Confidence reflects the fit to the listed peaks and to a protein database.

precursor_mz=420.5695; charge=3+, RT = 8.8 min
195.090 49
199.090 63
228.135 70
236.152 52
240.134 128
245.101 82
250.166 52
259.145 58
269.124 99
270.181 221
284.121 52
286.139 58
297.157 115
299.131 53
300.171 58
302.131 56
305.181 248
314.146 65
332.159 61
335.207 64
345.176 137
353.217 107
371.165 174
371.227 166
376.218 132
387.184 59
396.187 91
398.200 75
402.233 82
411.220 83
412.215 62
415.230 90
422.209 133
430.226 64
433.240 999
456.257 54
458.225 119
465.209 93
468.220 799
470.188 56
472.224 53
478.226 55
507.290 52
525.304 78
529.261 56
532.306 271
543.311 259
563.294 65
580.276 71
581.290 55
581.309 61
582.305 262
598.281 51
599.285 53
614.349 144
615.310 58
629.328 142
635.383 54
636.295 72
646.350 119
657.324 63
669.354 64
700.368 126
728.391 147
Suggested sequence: IKETAANVGASAK
Probability: 99%
Modifications: none
Theoretical neutral mass: 1258.6881 Da
Precursor mass error: -1.1 ppm
Bonds covered: 7 of 12
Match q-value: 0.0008
From protein: LEA 4 protein (LOC101506718, E7BSD7)
Neutral mass: 1258.687 Da
Termini: one end was not made by the enzyme
Order not fixed by the main ion series: I1-E3, T4-A5, S11-K13
Fragment ions:
195.090 49 none
199.090 63 none
228.135 70 int(VGA)
236.152 52 none
240.134 128 none
245.101 82 none
250.166 52 none
259.145 58 none
269.124 99 none
270.181 221 none
284.121 52 int(ETA-H2O)
286.139 58 none
297.157 115 none
299.131 53 none
300.171 58 none
302.131 56 int(ETA)
305.181 248 y(3)+
314.146 65 none
332.159 61 none
335.207 64 none
345.176 137 none
353.217 107 b(3)-H2O+
371.165 174 none
371.227 166 b(3)+
376.218 132 y(4)+
387.184 59 none
396.187 91 none
398.200 75 none
402.233 82 none
411.220 83 none
412.215 62 none
415.230 90 y(5)-H2O+
422.209 133 none
430.226 64 int(KETA)
433.240 999 y(5)+
456.257 54 none
458.225 119 none
465.209 93 none
468.220 799 none
470.188 56 none
472.224 53 none
478.226 55 none
507.290 52 none
525.304 78 b(5)-H2O+
529.261 56 none
532.306 271 y(6)+
543.311 259 b(5)+
563.294 65 none
580.276 71 none
581.290 55 none
581.309 61 none
582.305 262 none
598.281 51 none
599.285 53 none
614.349 144 b(6)+
615.310 58 none
629.328 142 y(7)-NH3+
635.383 54 none
636.295 72 none
646.350 119 y(7)+
657.324 63 none
669.354 64 none
700.368 126 none
728.391 147 b(7)+

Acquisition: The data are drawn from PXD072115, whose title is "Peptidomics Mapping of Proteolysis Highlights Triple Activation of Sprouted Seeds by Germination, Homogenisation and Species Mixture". The study examines how germination, homogenisation of sprouts and co-incubation of homogenates from different species enhance proteolysis of seed proteins. Peptides released from chickpea, lentil, mung bean and broccoli were profiled in soaked seeds, sprouted seeds, and homogenised sprouts incubated alone or mixed with other species. Instrument of acquisition: timsTOF Pro.